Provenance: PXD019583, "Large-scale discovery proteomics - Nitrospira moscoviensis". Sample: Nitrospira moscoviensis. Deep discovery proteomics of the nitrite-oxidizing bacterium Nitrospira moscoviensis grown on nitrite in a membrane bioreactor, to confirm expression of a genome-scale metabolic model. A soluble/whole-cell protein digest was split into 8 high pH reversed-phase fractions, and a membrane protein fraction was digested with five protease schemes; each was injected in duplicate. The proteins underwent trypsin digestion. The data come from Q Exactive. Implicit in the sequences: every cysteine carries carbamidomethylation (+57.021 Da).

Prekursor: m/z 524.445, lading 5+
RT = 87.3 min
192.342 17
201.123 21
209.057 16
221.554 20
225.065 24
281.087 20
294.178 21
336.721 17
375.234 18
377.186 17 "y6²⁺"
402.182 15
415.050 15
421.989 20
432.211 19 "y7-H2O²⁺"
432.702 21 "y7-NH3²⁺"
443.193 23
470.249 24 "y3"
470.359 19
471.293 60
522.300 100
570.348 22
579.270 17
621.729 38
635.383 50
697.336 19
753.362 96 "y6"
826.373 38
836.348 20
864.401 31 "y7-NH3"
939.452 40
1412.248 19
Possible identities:
1. GDGNAFNLKDDWGFSIQPADWHK - 60%
Precursor neutral mass: 2617.189 Da
Probably mixed in: MTHIVDELLFLSR, charge 3, m/z 525.28; its peaks: 375.23 -> y3; 522.30 -> y4; 635.38 -> y5; 697.34 -> b6; 826.37 -> b7